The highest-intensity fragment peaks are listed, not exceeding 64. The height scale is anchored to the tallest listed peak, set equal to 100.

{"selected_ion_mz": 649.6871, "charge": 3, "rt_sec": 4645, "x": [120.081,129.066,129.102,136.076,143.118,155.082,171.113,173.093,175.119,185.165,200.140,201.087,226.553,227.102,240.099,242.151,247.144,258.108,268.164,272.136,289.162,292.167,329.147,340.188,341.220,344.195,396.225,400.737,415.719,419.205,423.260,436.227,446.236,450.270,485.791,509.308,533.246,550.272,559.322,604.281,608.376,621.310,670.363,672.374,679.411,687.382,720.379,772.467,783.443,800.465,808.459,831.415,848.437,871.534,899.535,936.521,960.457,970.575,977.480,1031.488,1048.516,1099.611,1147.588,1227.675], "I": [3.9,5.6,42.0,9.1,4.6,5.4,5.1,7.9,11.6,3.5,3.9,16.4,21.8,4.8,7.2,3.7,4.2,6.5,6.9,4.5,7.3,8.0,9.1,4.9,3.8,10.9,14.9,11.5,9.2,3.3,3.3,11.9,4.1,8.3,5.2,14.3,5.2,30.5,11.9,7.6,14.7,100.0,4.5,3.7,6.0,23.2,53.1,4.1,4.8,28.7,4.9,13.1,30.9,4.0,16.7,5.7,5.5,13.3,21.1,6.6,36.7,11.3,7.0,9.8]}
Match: KYPGIQLVAEQVANFNR (confidence 99%)
Modified residues: none | Precursor error: +1.1 ppm | Bond coverage: 14 of 16 | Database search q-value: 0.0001 | Observed mass: 1946.039 Da | Order not shown by the fragments: K1-Y2, P3-G4
Peak assignments:
y1	175.12
y2	289.16
y3	436.23
y4	550.27
y5	621.31
y6	720.38
y7	848.44
y8	977.48
y9	1048.52
y10	1147.59
b2	292.17
b4	446.24
b5	559.32
b6	687.38
b6^2	344.20
b7	800.47
b7^2	400.74
b8	899.54
b8^2	450.27
b9	970.58
b9^2	485.79
b10	1099.61
b11	1227.68
y2-17	272.14
y3-17	419.21
y4-17	533.25
y5-17	604.28
y7-17	831.42
y8-17	960.46
y9-17	1031.49
b6-17	670.36
b7-17	783.44
a7	772.47
a8	871.53
internal-GI-28	143.12
internal-PG	155.08
internal-GI	171.11
internal-AE-28	173.09
internal-AE	201.09
internal-EQ-18	240.10
internal-IQ	242.15
internal-EQ	258.11
internal-PGI	268.16
internal-AEQ	329.15
internal-QLV	341.22
internal-PGIQ	396.23
internal-PGIQL	509.31
internal-PGIQLV	608.38
imm. F	120.08
imm. Y	136.08

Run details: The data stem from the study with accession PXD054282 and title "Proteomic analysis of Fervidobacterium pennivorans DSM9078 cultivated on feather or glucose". Derived from Fervidobacterium pennivorans DSM 9078. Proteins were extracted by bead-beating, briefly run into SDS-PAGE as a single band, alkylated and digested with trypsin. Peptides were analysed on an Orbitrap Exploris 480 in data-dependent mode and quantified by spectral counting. Sample details: strain: DSM 9078; genome: CP003260. The digesting enzyme was trypsin. These spectra were measured on Orbitrap Exploris 480.